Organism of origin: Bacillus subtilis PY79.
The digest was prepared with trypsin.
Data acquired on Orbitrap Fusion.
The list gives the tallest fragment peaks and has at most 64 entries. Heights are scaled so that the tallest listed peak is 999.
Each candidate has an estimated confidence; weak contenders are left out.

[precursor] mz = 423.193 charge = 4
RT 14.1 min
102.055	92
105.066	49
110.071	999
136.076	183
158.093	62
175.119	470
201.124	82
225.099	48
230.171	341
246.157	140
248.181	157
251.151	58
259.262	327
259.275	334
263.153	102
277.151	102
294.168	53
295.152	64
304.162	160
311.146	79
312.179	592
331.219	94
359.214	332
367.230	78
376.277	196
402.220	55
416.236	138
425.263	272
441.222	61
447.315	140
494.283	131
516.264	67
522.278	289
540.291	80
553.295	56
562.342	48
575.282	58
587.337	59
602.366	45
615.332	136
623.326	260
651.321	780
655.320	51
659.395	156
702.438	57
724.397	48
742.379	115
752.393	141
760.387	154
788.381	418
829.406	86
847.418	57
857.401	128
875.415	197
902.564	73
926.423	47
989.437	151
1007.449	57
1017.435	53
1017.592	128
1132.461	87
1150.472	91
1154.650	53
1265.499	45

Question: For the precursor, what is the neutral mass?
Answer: It comes to 1688.743 Da, via (m/z − 1.00728) × 4.

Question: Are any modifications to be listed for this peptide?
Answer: Yes. Modification entry: a TMT 6/10/11-plex tag on the N-terminus, carbamidomethylation on C6 and deamidation on N8.

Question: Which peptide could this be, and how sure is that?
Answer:
1) (tmt)-EYEHSC(cam)DN(deam)LHR	99%

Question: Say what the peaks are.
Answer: 102.055 = E immonium, 110.071 = H immonium, 136.076 = Y immonium, 158.093 = y1-NH3, 175.119 = y1, 225.099 = int(HS), 230.171 = intact tag, 251.151 = int(LH), 294.168 = y2-H2O, 295.152 = y2-NH3, 312.179 = y2, 331.219 = a1, 359.214 = b1, 425.263 = y3, 494.283 = a2, 522.278 = b2, 540.291 = y4, 623.326 = a3, 651.321 = b3, 655.320 = y5, 760.387 = a4, 788.381 = b4, 847.418 = a5, 857.401 = b5-H2O, 875.415 = b5, 1017.435 = b6-H2O, 1132.461 = b7-H2O, 1150.472 = b7, 1265.499 = b8

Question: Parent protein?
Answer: UPF0111 protein YkaA (ykaA, O34454), residues 147 to 157.

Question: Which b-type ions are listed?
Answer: b1, b2, b3, b4, b5, b7 and b8.